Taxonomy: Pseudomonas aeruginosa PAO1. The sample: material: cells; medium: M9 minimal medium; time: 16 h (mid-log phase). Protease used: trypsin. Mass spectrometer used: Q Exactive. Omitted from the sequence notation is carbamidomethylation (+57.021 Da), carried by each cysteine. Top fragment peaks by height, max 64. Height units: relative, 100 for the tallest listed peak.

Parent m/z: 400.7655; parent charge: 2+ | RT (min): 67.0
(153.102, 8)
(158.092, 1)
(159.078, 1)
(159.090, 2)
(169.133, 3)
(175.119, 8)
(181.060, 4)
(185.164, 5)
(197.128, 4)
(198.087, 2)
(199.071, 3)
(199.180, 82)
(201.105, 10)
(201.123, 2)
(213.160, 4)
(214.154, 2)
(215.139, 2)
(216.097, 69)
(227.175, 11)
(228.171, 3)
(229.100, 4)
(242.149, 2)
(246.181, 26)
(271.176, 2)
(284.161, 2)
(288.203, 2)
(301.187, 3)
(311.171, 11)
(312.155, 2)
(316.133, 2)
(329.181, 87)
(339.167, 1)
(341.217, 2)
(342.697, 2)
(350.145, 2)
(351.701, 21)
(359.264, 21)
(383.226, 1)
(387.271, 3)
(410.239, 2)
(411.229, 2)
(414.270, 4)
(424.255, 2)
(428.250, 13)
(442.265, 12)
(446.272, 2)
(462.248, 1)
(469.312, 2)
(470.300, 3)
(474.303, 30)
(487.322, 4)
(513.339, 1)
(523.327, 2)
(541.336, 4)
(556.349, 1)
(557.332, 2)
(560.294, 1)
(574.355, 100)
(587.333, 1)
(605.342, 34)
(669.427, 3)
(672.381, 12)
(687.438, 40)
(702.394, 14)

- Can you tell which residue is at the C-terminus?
  Lysine, i.e. K.

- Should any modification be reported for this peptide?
  Negative.

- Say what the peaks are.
  y2 +VK (246.181), y3 +L (359.264), y4 +Q (487.322), y5 +S (574.355), y6 +I (687.438), b2 +II (227.175), b4 +SQ (442.265), y2-H2O (228.171), y4-H2O (469.312), y4-NH3 (470.300), y5-H2O (556.349), y5-NH3 (557.332), y6-H2O (669.427), b4-H2O (424.255), a2 (199.180), a4 (414.270), internal LV-CO (185.164), internal SQ-H2O (198.087), internal IS (201.123), internal LV (213.160), internal QL-CO (214.154), internal SQ (216.097), internal QL (242.149), internal ISQ-H2O (311.171), internal ISQ (329.181), internal QLV (341.217), internal SQLV (428.250)

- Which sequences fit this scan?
  #1 IISQLVK (secure)

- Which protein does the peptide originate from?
  Pyruvate dehydrogenase E1 component (aceE, Q59637), residues 495 to 501.